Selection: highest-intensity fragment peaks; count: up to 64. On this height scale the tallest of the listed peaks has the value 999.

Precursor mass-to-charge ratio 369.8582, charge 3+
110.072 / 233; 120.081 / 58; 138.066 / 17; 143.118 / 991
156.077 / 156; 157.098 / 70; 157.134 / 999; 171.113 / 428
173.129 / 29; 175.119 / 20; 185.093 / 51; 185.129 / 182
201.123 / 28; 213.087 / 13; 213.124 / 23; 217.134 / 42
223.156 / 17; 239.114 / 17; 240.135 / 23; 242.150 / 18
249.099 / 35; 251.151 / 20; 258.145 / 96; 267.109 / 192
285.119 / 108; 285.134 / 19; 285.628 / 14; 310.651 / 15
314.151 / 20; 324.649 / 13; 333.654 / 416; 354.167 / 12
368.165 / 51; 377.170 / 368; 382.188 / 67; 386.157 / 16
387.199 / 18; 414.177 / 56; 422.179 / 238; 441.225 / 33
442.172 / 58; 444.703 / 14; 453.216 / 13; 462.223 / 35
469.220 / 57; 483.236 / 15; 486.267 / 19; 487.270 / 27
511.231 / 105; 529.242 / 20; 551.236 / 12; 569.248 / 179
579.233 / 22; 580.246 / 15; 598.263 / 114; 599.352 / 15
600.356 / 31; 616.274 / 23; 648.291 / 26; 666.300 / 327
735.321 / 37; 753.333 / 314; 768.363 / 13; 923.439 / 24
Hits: {"ALGISPFHEH": "very strong"}
Theoretical neutral mass: 1106.5509 Da
Matched intensity: 90%
Cleavages seen: 8 of 9
Protein: Transthyretin (TTR, P02766)
Species: Homo sapiens
Observed mass: 1106.553 Da
Order taken from the database: A1-L2
Annotated peaks: 110.07 imm. H, 120.08 imm. F, 138.07 y1-H2O, 143.12 internal-LG-CO, 156.08 y1, 157.10 internal-SP-CO, 157.13 a2, 171.11 internal-LG, 173.13 internal-IS-CO, 185.09 internal-SP, 185.13 b2, 201.12 internal-IS, 240.14 internal-GIS-H2O, 242.15 b3, 258.15 internal-GIS, 267.11 y2-H2O, 285.12 y2, 285.13 internal-FH, 324.65 y5-H2O++, 333.65 y5++, 368.17 y6-H2O++, 377.17 y6++, 382.19 internal-PFH, 414.18 internal-FHE, 422.18 y3, 453.22 y8-H2O++, 462.22 y8++, 469.22 internal-SPFH, 511.23 internal-PFHE, 551.24 y4-H2O, 569.25 y4, 648.29 y5-H2O, 666.30 y5, 735.32 y6-H2O, 753.33 y6, 923.44 y8

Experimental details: The sample was obtained from Homo sapiens. Sample details: material: blood plasma. Ion dissociation was performed by HCD.